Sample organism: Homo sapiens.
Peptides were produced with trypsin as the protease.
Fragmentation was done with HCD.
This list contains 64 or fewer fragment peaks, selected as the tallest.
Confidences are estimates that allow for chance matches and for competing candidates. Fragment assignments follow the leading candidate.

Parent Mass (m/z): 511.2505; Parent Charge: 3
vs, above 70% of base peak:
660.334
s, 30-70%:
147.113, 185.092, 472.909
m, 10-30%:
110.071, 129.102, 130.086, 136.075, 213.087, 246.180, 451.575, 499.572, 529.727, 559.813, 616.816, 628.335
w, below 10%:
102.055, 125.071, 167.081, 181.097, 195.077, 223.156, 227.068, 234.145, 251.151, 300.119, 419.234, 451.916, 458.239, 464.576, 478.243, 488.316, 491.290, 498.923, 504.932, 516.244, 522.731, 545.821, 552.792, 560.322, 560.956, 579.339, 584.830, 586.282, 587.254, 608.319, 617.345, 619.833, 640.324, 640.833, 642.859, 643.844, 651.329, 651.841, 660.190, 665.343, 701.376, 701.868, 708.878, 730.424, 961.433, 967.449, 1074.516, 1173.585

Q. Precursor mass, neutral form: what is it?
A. 1530.730 Da, where the mass equals 3 times (m/z − 1.00728).

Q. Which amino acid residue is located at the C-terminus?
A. Lysine (K)

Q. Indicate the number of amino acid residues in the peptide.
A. 13 residues.

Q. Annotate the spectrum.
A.
102.06: immonium E
129.10: y1-H2O
130.09: y1-NH3
147.11: y1
185.09: a2
195.08: b2-H2O
213.09: b2
246.18: y2
300.12: b3
472.91: y12^3
488.32: y4
522.73: b9^2
552.79: y9^2
587.25: b10^2
616.82: y10^2
617.35: y5
628.34: y11-CH4SO^2
651.33: y11-H2O^2
660.33: y11^2

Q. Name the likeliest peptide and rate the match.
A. DPSQRPSM[Oxidation]EEIVK
Estimated probability: 99%
Other contenders: -